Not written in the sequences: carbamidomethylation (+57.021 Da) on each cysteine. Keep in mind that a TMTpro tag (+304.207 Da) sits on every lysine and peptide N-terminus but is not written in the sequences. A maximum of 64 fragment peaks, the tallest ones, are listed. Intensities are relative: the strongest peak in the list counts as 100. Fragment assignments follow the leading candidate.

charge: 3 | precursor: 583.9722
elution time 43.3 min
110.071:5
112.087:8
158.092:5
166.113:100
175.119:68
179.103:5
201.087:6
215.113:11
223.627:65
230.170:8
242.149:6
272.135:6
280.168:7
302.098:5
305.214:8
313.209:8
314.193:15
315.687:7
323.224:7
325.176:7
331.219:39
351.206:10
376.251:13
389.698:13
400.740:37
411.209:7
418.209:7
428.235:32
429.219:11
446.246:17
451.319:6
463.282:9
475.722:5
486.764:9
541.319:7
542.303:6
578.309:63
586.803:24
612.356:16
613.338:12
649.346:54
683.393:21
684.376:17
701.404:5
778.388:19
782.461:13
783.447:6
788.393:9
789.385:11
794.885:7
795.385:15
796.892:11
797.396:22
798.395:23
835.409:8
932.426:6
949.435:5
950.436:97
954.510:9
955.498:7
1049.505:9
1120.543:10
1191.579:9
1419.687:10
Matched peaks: y2^2 = 166.113; b7 = 950.436; y1 = 175.119; y3^2 = 223.627; b3 = 578.309; b4 = 649.346; y2 = 331.219; y7^2 = 400.740; y3-H2O = 428.235; y11^2 = 586.803; b5 = 778.388; y3 = 446.246; y6-NH3 = 684.376; y2-NH3 = 314.193; b1 = 376.251; y5-NH3 = 613.338; y3-NH3 = 429.219; y3-NH3^2 = 215.113; y6^2 = 351.206; b12 = 1419.687; b9 = 1120.543; y9^2 = 486.764; y9-H2O = 954.510; b13^2 = 788.393; b10 = 1191.579; b8 = 1049.505; b2 = 463.282; b6 = 835.409; y2-H2O = 313.209; Imm-R-NH3 = 112.087; tag ion = 305.214; y4-H2O = 541.319; y5^2 = 315.687; y9-NH3 = 955.498; y4^2 = 280.168; y4-NH3 = 542.303; int. AE = 201.087; int. N(deam)R = 272.135; y7-NH3 = 783.447; b7-H2O = 932.426; int. VAA = 242.149; int. EGD = 302.098; y6 = 701.404; y1-NH3 = 158.092
Top candidate: ASDAEGDVAALN(deam)RR (prob. 0.99)
Modified residues: deamidation on N12 | Chemical formula: C65[13C]7H121N21[15N]2O27 | Error: -1.7 ppm | Share of listed intensity explained: 81% | Protein: Isoform 2 of Tropomyosin alpha-4 chain (TPM4, P67936-2) | Location: 78-91 | Measured neutral mass: 1748.895 Da | Residues the ladder does not order: none

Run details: This one is from Homo sapiens. The protein sample was treated with trypsin for digestion. Instrument: Orbitrap Exploris 480; fragmentation: HCD.